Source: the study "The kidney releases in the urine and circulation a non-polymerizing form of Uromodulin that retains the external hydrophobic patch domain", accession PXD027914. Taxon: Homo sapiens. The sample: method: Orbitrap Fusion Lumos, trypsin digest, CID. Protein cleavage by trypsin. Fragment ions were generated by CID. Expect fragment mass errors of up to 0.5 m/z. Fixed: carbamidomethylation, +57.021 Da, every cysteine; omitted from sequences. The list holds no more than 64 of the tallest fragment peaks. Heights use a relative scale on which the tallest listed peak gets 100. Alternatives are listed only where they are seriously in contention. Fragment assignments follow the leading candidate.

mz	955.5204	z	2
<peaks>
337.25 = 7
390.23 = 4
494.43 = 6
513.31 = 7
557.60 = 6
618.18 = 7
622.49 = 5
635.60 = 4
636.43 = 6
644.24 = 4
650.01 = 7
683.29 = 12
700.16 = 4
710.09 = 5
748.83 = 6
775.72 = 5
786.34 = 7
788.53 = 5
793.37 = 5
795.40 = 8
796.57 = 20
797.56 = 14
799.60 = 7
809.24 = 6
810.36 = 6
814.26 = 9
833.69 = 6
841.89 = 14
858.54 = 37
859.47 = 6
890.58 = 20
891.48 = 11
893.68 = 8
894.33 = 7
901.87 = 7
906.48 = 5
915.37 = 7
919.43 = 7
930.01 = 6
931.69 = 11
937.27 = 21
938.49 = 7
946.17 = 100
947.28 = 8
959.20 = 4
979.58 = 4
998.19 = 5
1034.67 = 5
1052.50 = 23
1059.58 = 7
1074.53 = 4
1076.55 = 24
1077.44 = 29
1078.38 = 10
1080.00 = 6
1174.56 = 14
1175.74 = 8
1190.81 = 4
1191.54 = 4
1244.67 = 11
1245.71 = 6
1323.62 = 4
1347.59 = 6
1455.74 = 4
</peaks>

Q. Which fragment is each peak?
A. 946.17 is precursor-H2O(2+), 858.54 is b(8), 1052.50 is y(9), 1174.56 is b(11), 1175.74 is b(11) iso1, 859.47 is b(8) iso1, 494.43 is y(4), 622.49 is y(5), 644.24 is b(6)

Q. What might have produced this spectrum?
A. SRVTISVDTSKNQFSLK
Posterior probability: 99%